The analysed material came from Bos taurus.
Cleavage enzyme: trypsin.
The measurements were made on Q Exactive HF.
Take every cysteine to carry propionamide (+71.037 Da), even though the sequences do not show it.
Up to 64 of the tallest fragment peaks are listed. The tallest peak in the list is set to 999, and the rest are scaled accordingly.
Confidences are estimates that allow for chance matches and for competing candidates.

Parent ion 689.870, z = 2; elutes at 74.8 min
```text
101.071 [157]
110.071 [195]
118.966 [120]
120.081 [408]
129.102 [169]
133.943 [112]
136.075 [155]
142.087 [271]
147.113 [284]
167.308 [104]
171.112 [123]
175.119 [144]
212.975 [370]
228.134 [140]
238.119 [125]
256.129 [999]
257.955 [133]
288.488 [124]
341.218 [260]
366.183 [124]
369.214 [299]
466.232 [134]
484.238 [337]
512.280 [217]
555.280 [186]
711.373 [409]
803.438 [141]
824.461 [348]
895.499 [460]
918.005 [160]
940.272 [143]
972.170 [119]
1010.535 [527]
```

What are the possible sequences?
(fo)-LNLDALAQHLDK
Confidence: very likely
Runners-up: none in contention

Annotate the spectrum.
- 147.113: y1
- 512.280: y4
- 711.373: y6
- 824.461: y7
- 895.499: y8
- 1010.535: y9
- 142.087: b1
- 256.129: b2
- 369.214: b3
- 484.238: b4
- 555.280: b5
- 129.102: y1-H2O
- 238.119: b2-H2O
- 466.232: b4-H2O
- 228.134: a2
- 341.218: a3
- 101.071: imm. Q
- 110.071: imm. H

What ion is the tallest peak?
m/z 256.129 corresponds to b2, i.e. the first 2 residues (LN), charge 1+.

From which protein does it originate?
sn-1-specific diacylglycerol lipase ABHD11 (ABHD11, Q3SZ73), residues 222 to 233.

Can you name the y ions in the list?
y1, y4, y6, y7, y8 and y9.

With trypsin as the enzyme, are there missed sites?
None.